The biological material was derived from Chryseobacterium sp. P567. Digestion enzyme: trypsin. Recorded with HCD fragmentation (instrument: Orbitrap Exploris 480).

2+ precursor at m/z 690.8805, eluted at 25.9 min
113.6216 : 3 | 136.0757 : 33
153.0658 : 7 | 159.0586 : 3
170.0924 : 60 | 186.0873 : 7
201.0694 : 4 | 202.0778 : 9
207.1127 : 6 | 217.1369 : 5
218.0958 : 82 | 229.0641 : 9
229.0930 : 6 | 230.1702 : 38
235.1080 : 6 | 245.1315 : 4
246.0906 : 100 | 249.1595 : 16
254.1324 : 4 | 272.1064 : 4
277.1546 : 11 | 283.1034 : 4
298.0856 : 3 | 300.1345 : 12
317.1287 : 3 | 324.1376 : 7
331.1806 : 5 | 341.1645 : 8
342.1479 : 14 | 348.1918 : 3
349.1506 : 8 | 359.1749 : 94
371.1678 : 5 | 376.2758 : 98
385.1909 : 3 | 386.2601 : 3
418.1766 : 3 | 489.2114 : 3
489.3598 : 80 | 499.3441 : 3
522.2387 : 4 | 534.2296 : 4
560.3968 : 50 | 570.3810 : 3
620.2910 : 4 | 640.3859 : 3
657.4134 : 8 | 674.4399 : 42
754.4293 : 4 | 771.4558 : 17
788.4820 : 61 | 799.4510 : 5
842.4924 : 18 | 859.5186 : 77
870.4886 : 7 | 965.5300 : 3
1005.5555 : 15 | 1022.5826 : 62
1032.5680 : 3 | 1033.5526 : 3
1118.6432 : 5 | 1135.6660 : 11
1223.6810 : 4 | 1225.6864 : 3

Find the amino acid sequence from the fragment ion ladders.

The precursor, m/z 690.8805 with charge state 2+, has neutral mass 1379.746 Da.

y series, C-terminal residue first, counted from water plus a proton (19.018):
y1 376.2758: +357.2580 = K(+229.16)
y2 489.3598: +113.0840 = L/I
y3 560.3968: +71.0370 = A
y4 674.4399: +114.0431 = N
y5 788.4820: +114.0421 = N
y6 859.5186: +71.0366 = A
y7 1022.5826: +163.0640 = Y
y8 1135.6660: +113.0834 = L/I
MH+ minus the last y ion: 245.09 = a gap that fits M + N (order open)

Take a proton (1.007) as the start and read the b series from the N-terminus:
b2 246.0906: +245.0833 = a gap that fits M + N (order open)
b3 359.1749: +113.0843 = L/I
b4 522.2387: +163.0638 = Y

So far the sequence reads <gap 245.0833>LYANNALK[+229.1629], with masses in place of the unread parts. L = Leu or Ile.

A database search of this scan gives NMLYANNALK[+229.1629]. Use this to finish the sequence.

245.0833: NM, 245.083 by calculation
The whole peptide comes to 1379.743 Da, against 1379.746 measured.

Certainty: 99%
Peak identities:
- imm(Y), 136.08
- int(AN), 186.09
- int(YA-CO), 207.11
- int(ML-CO), 217.14
- a2, 218.10
- b2-NH3, 229.06
- int(NN), 229.09
- intact tag, 230.17
- int(YA), 235.11
- int(ML), 245.13
- b2, 246.09
- int(LY-CO), 249.16
- int(LY), 277.15
- a3, 331.18
- b3-H2O, 341.16
- b3-NH3, 342.15
- int(LYA), 348.19
- int(YAN), 349.15
- b3, 359.17
- int(ANNA), 371.17
- y1, 376.28
- y2, 489.36
- b4, 522.24
- y3, 560.40
- y4-NH3, 657.41
- y4, 674.44
- y5-NH3, 771.46
- y5, 788.48
- y6-NH3, 842.49
- y6, 859.52
- y7-NH3, 1005.56
- y7, 1022.58
- y8-NH3, 1118.64
- y8, 1135.67